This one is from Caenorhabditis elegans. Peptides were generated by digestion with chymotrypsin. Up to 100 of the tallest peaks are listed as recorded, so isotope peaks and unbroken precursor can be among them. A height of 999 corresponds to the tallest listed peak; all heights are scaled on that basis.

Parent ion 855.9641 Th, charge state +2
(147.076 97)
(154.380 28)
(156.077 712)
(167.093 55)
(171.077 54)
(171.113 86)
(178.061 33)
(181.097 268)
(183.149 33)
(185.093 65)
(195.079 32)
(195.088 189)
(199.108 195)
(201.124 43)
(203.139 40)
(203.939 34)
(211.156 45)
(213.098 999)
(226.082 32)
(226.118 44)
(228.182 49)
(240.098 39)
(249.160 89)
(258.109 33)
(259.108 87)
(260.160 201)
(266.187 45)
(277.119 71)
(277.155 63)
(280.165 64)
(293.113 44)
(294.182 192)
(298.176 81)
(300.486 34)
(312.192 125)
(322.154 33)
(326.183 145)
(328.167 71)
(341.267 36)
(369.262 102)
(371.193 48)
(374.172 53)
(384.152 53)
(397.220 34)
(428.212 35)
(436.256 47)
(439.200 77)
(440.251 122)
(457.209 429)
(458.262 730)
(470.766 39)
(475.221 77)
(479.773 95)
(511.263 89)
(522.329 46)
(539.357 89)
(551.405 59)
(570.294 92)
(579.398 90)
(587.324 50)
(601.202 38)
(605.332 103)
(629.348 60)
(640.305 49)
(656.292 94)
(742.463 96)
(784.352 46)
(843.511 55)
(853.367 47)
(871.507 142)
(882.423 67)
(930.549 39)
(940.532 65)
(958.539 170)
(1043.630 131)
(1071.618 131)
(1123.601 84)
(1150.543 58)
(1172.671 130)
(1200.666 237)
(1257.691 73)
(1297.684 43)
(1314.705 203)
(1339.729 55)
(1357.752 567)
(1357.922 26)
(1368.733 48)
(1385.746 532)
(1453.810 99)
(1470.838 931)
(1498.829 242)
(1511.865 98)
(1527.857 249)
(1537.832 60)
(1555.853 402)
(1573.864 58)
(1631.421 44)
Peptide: RVLPLYESIEGGAIGH - 0.99
Modifications: none | Calculated mass: 1709.9101 Da | Mass error: +2.1 ppm | Explained intensity: 57% | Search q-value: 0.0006 | Source protein: U3 small nucleolar RNA-associated protein 13 C-terminal domain-containing protein (CELE_Y53C12B.1, O18215) | Residues: 230-245 | Neutral mass: 1709.914 Da | Termini: one end was not made by the enzyme | Order taken from the database: R1-L3, P4-L5
Matched peaks:
- y1, 156.077
- y2-H2O, 195.088
- y2, 213.098
- a2, 228.182
- y3, 326.183
- a3, 341.267
- b3, 369.262
- y4, 397.220
- b8-H2O++, 470.766
- b8++, 479.773
- y6, 511.263
- a5, 551.405
- b5, 579.398
- b11++, 629.348
- y7, 640.305
- b6, 742.463
- a7, 843.511
- b7, 871.507
- b8-H2O, 940.532
- b8, 958.539
- a9, 1043.630
- b9, 1071.618
- a10, 1172.671
- b10, 1200.666
- b11, 1257.691
- b12-NH3, 1297.684
- b12, 1314.705
- a13, 1357.752
- b13, 1385.746
- a14, 1470.838
- b14, 1498.829
- a15, 1527.857
- b15-H2O, 1537.832
- b15, 1555.853